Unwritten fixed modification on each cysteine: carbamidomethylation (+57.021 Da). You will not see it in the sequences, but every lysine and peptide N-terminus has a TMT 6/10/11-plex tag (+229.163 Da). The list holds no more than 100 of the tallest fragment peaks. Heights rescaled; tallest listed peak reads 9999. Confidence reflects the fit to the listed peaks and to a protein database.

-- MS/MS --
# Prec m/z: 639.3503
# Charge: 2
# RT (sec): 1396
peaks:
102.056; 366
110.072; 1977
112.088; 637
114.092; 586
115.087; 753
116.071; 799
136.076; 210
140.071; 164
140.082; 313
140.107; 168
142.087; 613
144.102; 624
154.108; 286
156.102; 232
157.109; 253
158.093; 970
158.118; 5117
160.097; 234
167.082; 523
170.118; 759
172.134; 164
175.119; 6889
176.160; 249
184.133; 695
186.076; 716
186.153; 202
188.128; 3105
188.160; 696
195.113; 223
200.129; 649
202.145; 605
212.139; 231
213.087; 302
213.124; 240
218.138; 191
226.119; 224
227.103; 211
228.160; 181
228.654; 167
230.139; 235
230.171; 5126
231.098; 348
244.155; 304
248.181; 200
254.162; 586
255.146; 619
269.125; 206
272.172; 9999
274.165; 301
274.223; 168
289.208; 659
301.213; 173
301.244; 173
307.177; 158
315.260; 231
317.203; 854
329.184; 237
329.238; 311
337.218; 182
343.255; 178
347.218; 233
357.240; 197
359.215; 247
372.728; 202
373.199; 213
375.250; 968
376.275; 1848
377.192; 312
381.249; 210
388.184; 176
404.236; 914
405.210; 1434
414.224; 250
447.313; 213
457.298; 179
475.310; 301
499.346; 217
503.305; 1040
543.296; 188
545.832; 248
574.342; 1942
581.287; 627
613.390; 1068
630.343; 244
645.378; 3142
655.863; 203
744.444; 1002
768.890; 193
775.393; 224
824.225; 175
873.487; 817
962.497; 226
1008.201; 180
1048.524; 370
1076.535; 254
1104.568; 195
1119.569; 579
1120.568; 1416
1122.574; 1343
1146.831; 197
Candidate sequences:
* SSVAAVETER: 99%
Mods: only the fixed ones; Error: +2.7 ppm; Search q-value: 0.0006; Precursor neutral mass: 1276.686 Da
Ions assigned: 102.056 [imm(E)], 112.088 [imm(R-NH3)], 157.109 [y1-H2O], 158.093 [y1-NH3], 175.119 [y1], 230.171 [tag ion], 289.208 [a1], 317.203 [b1], 329.184 [int. SVAA], 388.184 [y3-NH3], 404.236 [b2], 405.210 [y3], 475.310 [a3], 503.305 [b3], 574.342 [b4], 630.343 [precursor-H2O^2+], 645.378 [b5], 744.444 [b6], 775.393 [y7], 873.487 [b7]

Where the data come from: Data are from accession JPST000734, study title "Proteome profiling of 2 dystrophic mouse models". The sample under study is from Mus musculus. The sample: strain: C57BL/6 background; material: tibialis anterior muscle; health: mixed: healthy and Duchenne muscular dystrophy models; time: 80 weeks of age; multiplexed genotypes: wild type, mdx, mdx52 (3 mice each); fraction: IEF fraction 56. The protein sample was treated with trypsin for digestion. Fragmentation by HCD; spectra measured on Q Exactive.